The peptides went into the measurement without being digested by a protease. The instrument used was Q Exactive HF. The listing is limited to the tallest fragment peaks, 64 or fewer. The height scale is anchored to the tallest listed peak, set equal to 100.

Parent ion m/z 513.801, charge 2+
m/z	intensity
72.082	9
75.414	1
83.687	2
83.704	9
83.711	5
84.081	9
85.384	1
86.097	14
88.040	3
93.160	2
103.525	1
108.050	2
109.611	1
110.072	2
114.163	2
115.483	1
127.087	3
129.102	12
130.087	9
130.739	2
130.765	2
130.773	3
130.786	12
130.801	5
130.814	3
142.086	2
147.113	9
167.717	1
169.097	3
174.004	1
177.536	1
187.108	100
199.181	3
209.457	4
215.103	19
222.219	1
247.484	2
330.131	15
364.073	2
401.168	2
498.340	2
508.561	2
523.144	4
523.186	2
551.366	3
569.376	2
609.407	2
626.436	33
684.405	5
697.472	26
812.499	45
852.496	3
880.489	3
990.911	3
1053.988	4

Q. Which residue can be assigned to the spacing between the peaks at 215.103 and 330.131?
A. For a gap of 115.028, the match is aspartate (D), with residue mass 115.027.

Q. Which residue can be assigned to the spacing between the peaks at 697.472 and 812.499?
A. Between the peaks lies a gap of 115.027, matching aspartate (D), for which the residue mass is 115.027.

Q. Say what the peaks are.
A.
y1 +K: 147.113
y5: 626.436
y6 +A: 697.472
y7 +D: 812.499
b2 +DV: 215.103
b3 +D: 330.131
b4 +A: 401.168
b8: 880.489
y1-H2O: 129.102
y1-NH3: 130.087
y5-NH3: 609.407
a1: 88.040
a2: 187.108
a8: 852.496
AP internal: 169.097
imm(V): 72.082
imm(K-NH3): 84.081
imm(L/I): 86.097

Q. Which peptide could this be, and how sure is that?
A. DVDAPRLLK (secure)